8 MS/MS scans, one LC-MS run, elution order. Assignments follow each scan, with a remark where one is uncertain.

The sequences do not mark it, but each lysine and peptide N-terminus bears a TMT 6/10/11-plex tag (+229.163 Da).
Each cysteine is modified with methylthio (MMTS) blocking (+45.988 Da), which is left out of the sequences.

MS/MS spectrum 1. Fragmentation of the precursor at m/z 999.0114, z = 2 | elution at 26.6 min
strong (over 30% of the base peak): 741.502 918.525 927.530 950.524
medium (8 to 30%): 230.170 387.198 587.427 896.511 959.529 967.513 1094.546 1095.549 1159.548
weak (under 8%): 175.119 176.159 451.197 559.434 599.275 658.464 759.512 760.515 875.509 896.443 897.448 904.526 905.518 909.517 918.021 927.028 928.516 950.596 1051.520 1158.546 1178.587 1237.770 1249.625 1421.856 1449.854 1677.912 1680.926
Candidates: {"KAT[Phospho]PTPVTPDM[Oxidation]ER": "moderate, 70%", "KATPT[Phospho]PVTPDM[Oxidation]ER": "very weak, 10%", "KATPTPVT[Phospho]PDM[Oxidation]ER": "very weak, 5%"}
Localization is not certain.
Protein match: Nebulin (Neb, A0A571BF58)
Assignments (top candidate):
  175.119 y1
  230.170 whole tag
  387.198 y3-CH4SO
  451.197 y3
  559.434 a1
  587.427 b1
  599.275 y5-CH4SO
  658.464 b2
  741.502 b3-H3PO4
  896.443 y8-CH4SO
  897.448 y8-CH4SO M+1
  918.525 b4-H2O
  1094.546 y10-CH4SO
  1158.546 y10

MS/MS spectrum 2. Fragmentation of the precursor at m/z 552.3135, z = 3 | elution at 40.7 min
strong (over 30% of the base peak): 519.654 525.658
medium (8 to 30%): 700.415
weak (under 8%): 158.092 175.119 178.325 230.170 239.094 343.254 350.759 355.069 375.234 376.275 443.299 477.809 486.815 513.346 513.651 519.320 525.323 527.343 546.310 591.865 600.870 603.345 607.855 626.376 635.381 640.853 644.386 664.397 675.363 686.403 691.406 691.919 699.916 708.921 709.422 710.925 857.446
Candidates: {"LKAGGS[Phospho]VESLR": "very strong, 99%"}
Calculated mass: 1653.9221 Da
Bond coverage: 6 of 10
Protein match: SAM and SH3 domain-containing protein 1 (Sash1, P59808)
Order not fixed by the main ion series: A3-G5, V7-E8, S9-L10
Assignments:
  158.092 y1-NH3
  175.119 y1
  230.170 whole tag
  343.254 b1
  350.759 b2 2+
  375.234 y3
  443.299 b5 2+
  477.809 b6-H3PO4 2+
  519.654 precursor-H3PO4 3+
  527.343 b7-H3PO4 2+
  546.310 precursor-H2O 3+
  591.865 b8-H3PO4 2+
  603.345 y5
  607.855 y10-H3PO4 2+
  635.381 b9-H3PO4 2+
  640.853 b8 2+
  675.363 b9-H2O 2+
  691.919 b10-H3PO4 2+
  857.446 y9-H3PO4

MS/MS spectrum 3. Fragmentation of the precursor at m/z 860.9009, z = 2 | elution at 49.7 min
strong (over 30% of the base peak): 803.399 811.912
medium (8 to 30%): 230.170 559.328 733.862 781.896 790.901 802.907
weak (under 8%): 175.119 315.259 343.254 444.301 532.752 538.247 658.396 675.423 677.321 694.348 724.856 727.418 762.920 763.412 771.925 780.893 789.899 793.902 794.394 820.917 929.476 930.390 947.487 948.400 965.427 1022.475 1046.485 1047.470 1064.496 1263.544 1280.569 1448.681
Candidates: {"ITDVS[Phospho]SDRCTIR": "weak, 60%", "ITDVSS[Phospho]DRCTIR": "weak, 40%"}
Localization is not certain.
Protein match: Titin (Ttn, A2ASS6)
Assignments (top candidate):
  175.119 y1
  230.170 whole tag
  315.259 a1
  343.254 b1
  444.301 b2
  532.752 y9-H3PO4 2+
  538.247 y4
  559.328 b3
  658.396 b4
  677.321 y5-NH3
  694.348 y5
  724.856 b11-H3PO4 2+
  727.418 b5-H3PO4
  811.912 precursor-H3PO4 2+
  929.476 b7-H3PO4
  965.427 y8-H3PO4
  1064.496 y9-H3PO4
  1280.569 y11-H3PO4

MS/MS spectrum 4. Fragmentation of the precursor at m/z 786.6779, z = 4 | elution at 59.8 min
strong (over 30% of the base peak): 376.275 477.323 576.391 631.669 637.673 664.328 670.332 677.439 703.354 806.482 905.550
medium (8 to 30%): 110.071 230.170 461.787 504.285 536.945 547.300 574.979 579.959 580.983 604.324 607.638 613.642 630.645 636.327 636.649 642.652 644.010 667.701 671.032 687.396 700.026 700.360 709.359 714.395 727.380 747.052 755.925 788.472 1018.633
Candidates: {"VTGPRLS[Phospho]GGHSLHETSTVLVETVTK": "moderate, 70%", "VT[Phospho]GPRLSGGHSLHETSTVLVETVTK": "very weak, 30%"}
Localization is not certain.
Protein match: Filamin-C (Flnc, Q8VHX6)
Assignments (top candidate):
  110.071 imm H
  230.170 whole tag
  376.275 y1
  461.787 b7-H3PO4 2+
  477.323 y2
  536.945 b13 3+
  576.391 y3
  579.959 b14 3+
  613.642 b15 3+
  636.327 b10 2+
  642.652 b16 3+
  677.439 y4
  687.396 b12-H3PO4 2+
  709.359 b18 3+
  727.380 b12-H2O 2+
  747.052 b19 3+
  755.925 b13-H3PO4 2+
  788.472 y5-H2O
  806.482 y5
  905.550 y6
  1018.633 y7

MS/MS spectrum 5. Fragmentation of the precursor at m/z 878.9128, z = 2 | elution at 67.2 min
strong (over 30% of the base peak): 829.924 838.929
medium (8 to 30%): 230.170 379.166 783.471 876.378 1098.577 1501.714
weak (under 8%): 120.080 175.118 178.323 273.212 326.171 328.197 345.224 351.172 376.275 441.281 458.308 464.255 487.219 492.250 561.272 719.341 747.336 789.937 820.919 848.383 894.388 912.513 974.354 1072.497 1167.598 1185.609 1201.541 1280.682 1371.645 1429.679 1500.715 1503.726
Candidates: {"CLS[Phospho]GEEPVELGLR": "very strong, 99%"}
Calculated mass: 1755.8139 Da
Bond coverage: 8 of 12
Protein match: Obscurin (Obscn, A2AAJ9)
Order not fixed by the main ion series: G4-E5, P7-E9, G11-L12
Assignments:
  175.118 y1
  230.170 whole tag
  326.171 int. EPV
  328.197 y3-NH3
  345.224 y3
  351.172 a1
  379.166 b1
  441.281 y4-NH3
  458.308 y4
  464.255 a2
  492.250 b2
  561.272 b3-H3PO4
  747.336 b5-H3PO4
  783.471 y7
  829.924 precursor-H3PO4 2+
  876.378 b6-H3PO4
  912.513 y8
  974.354 b6
  1072.497 b8-H3PO4
  1098.577 y10
  1167.598 y11-H3PO4
  1201.541 b9-H3PO4
  1280.682 y12-H3PO4
  1371.645 b11-H3PO4

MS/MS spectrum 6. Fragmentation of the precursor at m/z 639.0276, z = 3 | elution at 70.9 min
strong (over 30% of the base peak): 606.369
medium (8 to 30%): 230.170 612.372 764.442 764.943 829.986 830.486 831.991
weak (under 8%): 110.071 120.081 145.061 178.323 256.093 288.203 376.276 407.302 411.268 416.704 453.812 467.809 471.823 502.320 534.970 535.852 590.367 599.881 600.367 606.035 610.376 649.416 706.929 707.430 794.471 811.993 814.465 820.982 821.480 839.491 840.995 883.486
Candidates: {"SFKLS[Phospho]GFSFK": "strong, 90%"}
Calculated mass: 1914.0625 Da
Bond coverage: 5 of 9
Protein match: Myristoylated alanine-rich C-kinase substrate (Marcks, P26645)
Order not fixed by the main ion series: S1-K3, G6-F7, S8-F9
Assignments:
  120.081 imm F
  230.170 whole tag
  376.276 y1
  411.268 b3 2+
  467.809 b4 2+
  502.320 b5-H3PO4 2+
  606.369 precursor-H3PO4 3+
  610.376 y3
  814.465 y5
  883.486 y6-H3PO4

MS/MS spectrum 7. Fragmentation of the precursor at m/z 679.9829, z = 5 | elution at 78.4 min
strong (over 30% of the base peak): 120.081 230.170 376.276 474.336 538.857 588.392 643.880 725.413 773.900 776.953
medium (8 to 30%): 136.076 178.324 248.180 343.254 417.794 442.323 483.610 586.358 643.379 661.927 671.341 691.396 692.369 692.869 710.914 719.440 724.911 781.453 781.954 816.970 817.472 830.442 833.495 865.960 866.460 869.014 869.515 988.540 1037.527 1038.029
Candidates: {"LVS[Phospho]SESKNYIALDDFVELTKK": "weak, 50%", "LVSS[Phospho]ESKNYIALDDFVELTKK": "very weak, 35%", "LVSSES[Phospho]KNYIALDDFVELTKK": "very weak, 10%"}
Localization is not certain.
Protein match: Wolframin (Wfs1, P56695)
Assignments (top candidate):
  120.081 imm F
  136.076 imm Y
  230.170 whole tag
  343.254 b1
  376.276 y1
  417.794 y3 2+
  442.323 b2
  474.336 y4 2+
  538.857 y5 2+
  586.358 b7-H3PO4 2+
  588.392 y6 2+
  643.379 b8-H3PO4 2+
  643.880 b8-H3PO4 2+ M+1
  661.927 y7 2+
  692.369 b8 2+
  692.869 b8 2+ M+1
  719.440 y8 2+
  724.911 b9-H3PO4 2+
  725.413 b9-H3PO4 2+ M+1
  773.900 b9 2+
  776.953 y9 2+
  781.453 b10-H3PO4 2+
  781.954 b10-H3PO4 2+ M+1
  816.970 b11-H3PO4 2+
  817.472 b11-H3PO4 2+ M+1
  830.442 b10 2+
  833.495 y10 2+
  865.960 b11 2+
  866.460 b11 2+ M+1
  869.014 y11 2+
  869.515 y11 2+ M+1
  988.540 b14-H3PO4 2+
  1037.527 b14 2+
  1038.029 b14 2+ M+1

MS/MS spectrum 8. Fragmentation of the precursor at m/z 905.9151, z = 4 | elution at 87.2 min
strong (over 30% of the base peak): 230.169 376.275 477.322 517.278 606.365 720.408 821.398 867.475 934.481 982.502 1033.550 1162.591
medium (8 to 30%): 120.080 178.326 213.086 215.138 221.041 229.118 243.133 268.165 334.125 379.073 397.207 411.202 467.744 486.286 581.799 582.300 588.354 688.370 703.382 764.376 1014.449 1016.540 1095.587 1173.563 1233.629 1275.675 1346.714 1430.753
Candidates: {"AGQYDGLVELATICALCNDS[Phospho]SLDFNETK": "very weak, 35%", "AGQYDGLVELAT[Phospho]ICALCNDSSLDFNETK": "very weak, 35%", "AGQYDGLVELATICALCNDSS[Phospho]LDFNETK": "very weak, 30%"}
Localization is not certain.
Protein match: Sarcoplasmic/endoplasmic reticulum calcium ATPase 1 (Atp2a1, Q8R429)
Assignments (top candidate):
  120.080 imm F
  215.138 int. TI
  221.041 int. CA
  229.118 int. VE
  230.169 whole tag
  243.133 int. EL
  334.125 int. ICA
  376.275 y1
  379.073 int. CND
  477.322 y2
  486.286 b3
  588.354 y3-H2O
  606.365 y3
  703.382 y4-NH3
  720.408 y4
  764.376 b5
  821.398 b6
  867.475 y5
  934.481 b7
  982.502 y6
  1033.550 b8
  1095.587 y7
  1162.591 b9
  1275.675 b10
  1346.714 b11

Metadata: organism=Mus musculus. The study asks how the natural compound Corylin delays aging in mice, using proteome, phosphoproteome and lysine acetylome profiling of quadriceps, kidney and liver from male and female mice. Young, aged, and aged Corylin-treated mice are compared, with samples multiplexed by TMT 10-plex labeling alongside a pooled reference channel. These runs are the phosphoproteome part. Sample details: strain: C57BL/6J; material: quadriceps muscle; extract: TiO2 phosphopeptide enrichment (acetyl-lysine flow-through); sex: female; mixed groups: young, aged, aged + Corylin, pooled reference. The digestion used trypsin. MS instrument: Orbitrap Fusion Lumos.